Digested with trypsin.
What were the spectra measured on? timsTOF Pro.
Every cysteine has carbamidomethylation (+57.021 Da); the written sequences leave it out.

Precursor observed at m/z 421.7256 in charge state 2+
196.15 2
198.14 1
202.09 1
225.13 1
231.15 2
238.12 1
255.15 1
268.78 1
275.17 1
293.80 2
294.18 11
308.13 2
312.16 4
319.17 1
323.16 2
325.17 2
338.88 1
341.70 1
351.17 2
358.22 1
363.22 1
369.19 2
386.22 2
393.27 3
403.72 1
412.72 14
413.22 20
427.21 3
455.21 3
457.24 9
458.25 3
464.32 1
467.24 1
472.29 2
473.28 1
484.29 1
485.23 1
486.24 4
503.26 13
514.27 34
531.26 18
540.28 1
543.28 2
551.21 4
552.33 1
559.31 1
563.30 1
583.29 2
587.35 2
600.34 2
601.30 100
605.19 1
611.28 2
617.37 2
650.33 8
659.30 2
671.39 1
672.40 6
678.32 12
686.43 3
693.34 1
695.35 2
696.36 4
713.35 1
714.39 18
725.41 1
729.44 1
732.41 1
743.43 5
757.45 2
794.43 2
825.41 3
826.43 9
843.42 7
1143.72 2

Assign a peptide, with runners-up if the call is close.
QLSGYFK [confident, 99%]

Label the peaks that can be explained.
294.18 y2; 308.13 int. SGY; 412.72 precursor-18^2+; 514.27 y4; 531.26 b5-18; 583.29 y5-18; 601.30 y5; 678.32 b6-18; 714.39 y6